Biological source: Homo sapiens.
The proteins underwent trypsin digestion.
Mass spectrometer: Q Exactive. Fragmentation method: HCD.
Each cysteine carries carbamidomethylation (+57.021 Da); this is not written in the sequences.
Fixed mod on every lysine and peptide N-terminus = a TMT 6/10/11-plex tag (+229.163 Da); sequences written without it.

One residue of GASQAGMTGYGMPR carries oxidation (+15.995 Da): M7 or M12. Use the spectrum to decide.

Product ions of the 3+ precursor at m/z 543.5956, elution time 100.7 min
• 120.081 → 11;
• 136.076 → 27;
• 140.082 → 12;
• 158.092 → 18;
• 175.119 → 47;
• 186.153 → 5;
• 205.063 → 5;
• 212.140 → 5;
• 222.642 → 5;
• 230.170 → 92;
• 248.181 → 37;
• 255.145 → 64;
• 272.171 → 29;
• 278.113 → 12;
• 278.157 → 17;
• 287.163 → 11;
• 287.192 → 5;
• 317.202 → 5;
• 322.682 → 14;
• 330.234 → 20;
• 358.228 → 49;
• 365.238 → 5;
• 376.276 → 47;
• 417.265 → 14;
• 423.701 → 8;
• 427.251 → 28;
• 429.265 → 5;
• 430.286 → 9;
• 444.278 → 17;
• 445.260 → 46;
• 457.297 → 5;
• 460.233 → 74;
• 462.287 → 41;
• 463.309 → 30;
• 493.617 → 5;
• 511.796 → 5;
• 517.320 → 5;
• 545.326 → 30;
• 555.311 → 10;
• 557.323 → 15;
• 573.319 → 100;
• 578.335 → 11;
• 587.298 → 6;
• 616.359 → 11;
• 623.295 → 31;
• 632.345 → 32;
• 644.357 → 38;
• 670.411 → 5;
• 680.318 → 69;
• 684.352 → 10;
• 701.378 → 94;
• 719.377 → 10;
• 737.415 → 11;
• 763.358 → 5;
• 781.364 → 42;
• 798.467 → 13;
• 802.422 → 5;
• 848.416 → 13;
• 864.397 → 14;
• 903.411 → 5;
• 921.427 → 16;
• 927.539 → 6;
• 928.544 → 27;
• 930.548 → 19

Agreement with y4 at 460.233, y6 at 680.318 and y7 at 781.364 is found for M7 but not for M12. The peptide is GASQAGM(ox)TGYGMPR; the site is M7.

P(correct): 0.99
Fragment assignments:
136.076 → imm. Y
158.092 → y1-NH3
175.119 → y1
205.063 → internal GM(ox)
230.170 → whole tag
255.145 → y2-NH3
272.171 → y2
278.113 → internal GYG
287.192 → b1
330.234 → a2
358.228 → b2
417.265 → a3
427.251 → b3-H2O
445.260 → b3
460.233 → y4
545.326 → a4
555.311 → b4-H2O
573.319 → b4
616.359 → a5
623.295 → y5
644.357 → b5
680.318 → y6
684.352 → b6-NH3
701.378 → b6
763.358 → y7-H2O
781.364 → y7
848.416 → b7
864.397 → y8-CH4SO
921.427 → y9-CH4SO
Probable co-eluting peptide: SLSDSESDDSK (3+, m/z 543.27): y1 376.276, b2 430.286, y2 463.309, b3 517.320, y3 578.335, b4 632.345, b5 719.377